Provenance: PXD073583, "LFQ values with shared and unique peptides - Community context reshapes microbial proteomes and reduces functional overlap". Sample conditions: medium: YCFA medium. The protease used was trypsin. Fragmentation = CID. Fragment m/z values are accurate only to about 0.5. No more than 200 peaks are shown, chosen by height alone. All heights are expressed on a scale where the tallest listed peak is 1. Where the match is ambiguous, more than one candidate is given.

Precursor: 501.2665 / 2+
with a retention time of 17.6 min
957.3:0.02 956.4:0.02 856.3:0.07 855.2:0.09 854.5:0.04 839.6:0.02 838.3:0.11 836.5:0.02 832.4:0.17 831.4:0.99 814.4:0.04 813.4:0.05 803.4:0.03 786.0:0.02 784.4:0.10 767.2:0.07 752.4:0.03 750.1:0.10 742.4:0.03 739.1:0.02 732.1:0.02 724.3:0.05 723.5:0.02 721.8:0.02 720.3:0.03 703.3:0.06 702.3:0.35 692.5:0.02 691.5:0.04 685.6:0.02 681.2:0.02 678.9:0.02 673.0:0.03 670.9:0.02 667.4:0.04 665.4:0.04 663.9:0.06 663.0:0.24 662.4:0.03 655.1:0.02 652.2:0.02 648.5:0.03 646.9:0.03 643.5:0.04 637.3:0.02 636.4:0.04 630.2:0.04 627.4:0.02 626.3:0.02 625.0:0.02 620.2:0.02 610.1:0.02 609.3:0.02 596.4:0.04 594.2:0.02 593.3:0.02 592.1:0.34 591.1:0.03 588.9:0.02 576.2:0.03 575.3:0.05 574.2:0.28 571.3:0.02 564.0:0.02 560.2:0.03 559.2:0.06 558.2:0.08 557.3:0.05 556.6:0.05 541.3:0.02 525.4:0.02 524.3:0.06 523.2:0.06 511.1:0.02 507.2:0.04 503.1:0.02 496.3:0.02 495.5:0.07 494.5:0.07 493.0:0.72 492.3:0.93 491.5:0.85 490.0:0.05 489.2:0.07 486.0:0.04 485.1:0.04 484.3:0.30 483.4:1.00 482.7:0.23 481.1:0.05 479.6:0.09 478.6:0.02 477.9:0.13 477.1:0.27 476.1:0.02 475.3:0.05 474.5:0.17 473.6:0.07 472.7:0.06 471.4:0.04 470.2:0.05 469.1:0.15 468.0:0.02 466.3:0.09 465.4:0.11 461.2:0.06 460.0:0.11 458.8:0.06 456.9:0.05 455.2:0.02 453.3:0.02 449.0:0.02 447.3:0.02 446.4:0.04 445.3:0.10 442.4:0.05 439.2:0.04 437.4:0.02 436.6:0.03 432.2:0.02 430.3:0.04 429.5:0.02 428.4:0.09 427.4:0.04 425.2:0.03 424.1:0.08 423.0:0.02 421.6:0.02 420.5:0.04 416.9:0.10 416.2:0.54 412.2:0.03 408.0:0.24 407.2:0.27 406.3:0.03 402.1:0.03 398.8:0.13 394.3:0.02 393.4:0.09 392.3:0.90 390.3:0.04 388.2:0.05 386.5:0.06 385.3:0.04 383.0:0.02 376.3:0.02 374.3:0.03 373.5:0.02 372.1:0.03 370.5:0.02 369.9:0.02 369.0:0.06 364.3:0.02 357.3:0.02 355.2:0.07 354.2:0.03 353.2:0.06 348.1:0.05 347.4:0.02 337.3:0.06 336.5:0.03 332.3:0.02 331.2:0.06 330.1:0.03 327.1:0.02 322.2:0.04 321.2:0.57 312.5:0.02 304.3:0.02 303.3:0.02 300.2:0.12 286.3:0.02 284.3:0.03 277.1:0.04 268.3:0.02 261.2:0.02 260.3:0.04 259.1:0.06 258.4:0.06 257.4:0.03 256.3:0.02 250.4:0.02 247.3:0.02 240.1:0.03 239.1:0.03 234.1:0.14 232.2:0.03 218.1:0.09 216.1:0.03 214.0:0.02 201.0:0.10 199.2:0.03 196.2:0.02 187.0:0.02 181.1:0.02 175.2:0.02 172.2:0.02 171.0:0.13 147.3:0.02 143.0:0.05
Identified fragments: y2+ +AK at 218.1; y3+ +L at 331.2; y4+ +N at 445.3; y5+ +E at 574.2; y6+ +Q at 702.3; y7+ +E at 831.4; y7++ at 416.2; b2+ +AV at 171.0; b3+ +E at 300.2; b7+ at 784.4; b8+ +A at 855.2; y2-NH3+ at 201.0; y7-H2O+ at 813.4; y7-H2O++ at 407.2; b8-NH3+ at 838.3; a2+ at 143.0; prec-H2O++ at 492.3; y4+ iso1 at 446.4; y5+ iso1 at 575.3; y6+ iso1 at 703.3; y7+ iso1 at 832.4
Best candidate: AVEQENLAK (very high)
Modifications: none
Precursor error: -0.5 ppm
Protein: Alpha-1,4 glucan phosphorylase (SAMN02745229_03087, A0A1M6B4F3)
Organism: Butyrivibrio fibrisolvens